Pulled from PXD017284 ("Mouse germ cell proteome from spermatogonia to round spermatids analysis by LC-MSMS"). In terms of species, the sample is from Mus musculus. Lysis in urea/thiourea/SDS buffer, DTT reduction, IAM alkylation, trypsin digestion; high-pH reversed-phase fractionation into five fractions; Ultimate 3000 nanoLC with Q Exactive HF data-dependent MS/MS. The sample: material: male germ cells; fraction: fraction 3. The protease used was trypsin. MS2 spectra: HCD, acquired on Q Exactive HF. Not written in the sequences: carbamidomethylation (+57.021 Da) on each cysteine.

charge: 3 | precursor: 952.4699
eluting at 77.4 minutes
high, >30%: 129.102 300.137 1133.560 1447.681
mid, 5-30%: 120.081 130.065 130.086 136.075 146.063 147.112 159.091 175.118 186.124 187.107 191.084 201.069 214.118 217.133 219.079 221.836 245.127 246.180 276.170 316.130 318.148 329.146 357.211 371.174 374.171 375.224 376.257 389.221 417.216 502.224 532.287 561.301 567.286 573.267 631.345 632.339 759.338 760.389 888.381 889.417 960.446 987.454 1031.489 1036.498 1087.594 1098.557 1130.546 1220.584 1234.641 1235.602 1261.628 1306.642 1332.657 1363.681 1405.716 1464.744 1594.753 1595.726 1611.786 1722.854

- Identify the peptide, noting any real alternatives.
  1) MSVVAPVREEYADFKPFEQAWEVK (99%)

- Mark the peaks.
  - 120.081: immonium F
- 129.102: y1-H2O
- 130.086: y1-NH3
- 136.075: immonium Y
- 147.112: y1
- 159.091: immonium W
- 187.107: int(SV)
- 191.084: a2
- 201.069: b2-H2O
- 217.133: int(PF-CO)
- 219.079: b2
- 245.127: int(PF)
- 246.180: y2
- 276.170: int(FK)
- 300.137: b3-H2O
- 316.130: int(WE)
- 318.148: b3
- 329.146: int(EQA)
- 357.211: y3-H2O
- 374.171: int(PFE)
- 375.224: y3
- 389.221: a4
- 417.216: b4
- 561.301: y4
- 567.286: y9 2+
- 573.267: int(PFEQA)
- 632.339: y5
- 1036.498: y8
- 1098.557: b10
- 1133.560: y9
- 1261.628: b11
- 1332.657: b12
- 1447.681: b13
- 1594.753: b14
- 1722.854: b15

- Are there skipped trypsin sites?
  Cleavage was missed after R8, for a total of 1.